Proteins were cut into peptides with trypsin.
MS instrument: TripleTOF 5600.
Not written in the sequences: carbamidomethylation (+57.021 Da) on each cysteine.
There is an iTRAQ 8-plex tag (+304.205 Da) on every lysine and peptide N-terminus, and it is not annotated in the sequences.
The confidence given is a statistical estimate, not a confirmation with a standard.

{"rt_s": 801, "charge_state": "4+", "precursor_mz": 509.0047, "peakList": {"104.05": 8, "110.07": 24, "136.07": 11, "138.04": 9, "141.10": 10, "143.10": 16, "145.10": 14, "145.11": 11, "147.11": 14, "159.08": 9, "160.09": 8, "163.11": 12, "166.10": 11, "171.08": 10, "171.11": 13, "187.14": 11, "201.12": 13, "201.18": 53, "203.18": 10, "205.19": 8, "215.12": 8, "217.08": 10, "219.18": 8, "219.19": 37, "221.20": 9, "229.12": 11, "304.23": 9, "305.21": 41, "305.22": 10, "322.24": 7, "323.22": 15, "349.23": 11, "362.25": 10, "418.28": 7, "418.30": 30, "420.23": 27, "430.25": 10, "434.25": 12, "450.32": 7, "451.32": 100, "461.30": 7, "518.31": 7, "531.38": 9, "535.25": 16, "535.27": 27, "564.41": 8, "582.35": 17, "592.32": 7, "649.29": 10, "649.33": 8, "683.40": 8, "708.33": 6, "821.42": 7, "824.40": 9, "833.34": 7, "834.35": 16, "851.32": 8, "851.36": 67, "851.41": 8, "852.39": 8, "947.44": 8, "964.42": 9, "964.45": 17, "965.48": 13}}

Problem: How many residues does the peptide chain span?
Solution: 13 residues in total.

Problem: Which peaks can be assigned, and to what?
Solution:
451.32 → y(1)
582.35 → y(2)
683.40 → y(3)
420.23 → b(1)
535.27 → b(2)
851.36 → b(5)
964.45 → b(6)
833.34 → b(5)-H2O
834.35 → b(5)-NH3
947.44 → b(6)-NH3
104.05 → imm. M

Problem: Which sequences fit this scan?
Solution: DDNSDIVATDTMK
Probability correct: 0.99